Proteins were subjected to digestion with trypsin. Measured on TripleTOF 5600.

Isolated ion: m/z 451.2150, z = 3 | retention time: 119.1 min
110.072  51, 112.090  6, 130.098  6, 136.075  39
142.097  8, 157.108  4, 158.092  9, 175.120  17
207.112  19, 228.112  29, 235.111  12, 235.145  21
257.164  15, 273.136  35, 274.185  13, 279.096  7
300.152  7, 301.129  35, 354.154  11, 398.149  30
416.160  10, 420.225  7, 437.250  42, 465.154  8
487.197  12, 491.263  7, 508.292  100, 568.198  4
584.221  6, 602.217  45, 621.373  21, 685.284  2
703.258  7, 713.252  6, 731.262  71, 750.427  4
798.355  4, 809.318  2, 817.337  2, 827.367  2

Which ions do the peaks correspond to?
175.120: y1; 274.185: y2; 437.250: y3; 508.292: y4; 621.373: y5; 750.427: y6; 301.129: b2; 416.160: b3; 487.197: b4; 602.217: b5; 731.262: b6; 157.108: y1-H2O; 158.092: y1-NH3; 257.164: y2-NH3; 420.225: y3-NH3; 491.263: y4-NH3; 398.149: b3-H2O; 584.221: b5-H2O; 713.252: b6-H2O; 273.136: a2; 279.096: internal YD; 110.072: imm(H); 136.075: imm(Y)

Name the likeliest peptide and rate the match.
HYDADEIAYVR (confident)

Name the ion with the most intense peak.
m/z 508.292 is y4: the last 4 residues (AYVR), charge 1+.

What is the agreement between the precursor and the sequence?
The computed m/z is 451.2141; the error is therefore +2.0 ppm.

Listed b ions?
b2, b3, b4, b5 and b6.

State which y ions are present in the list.
y1, y2, y3, y4, y5 and y6.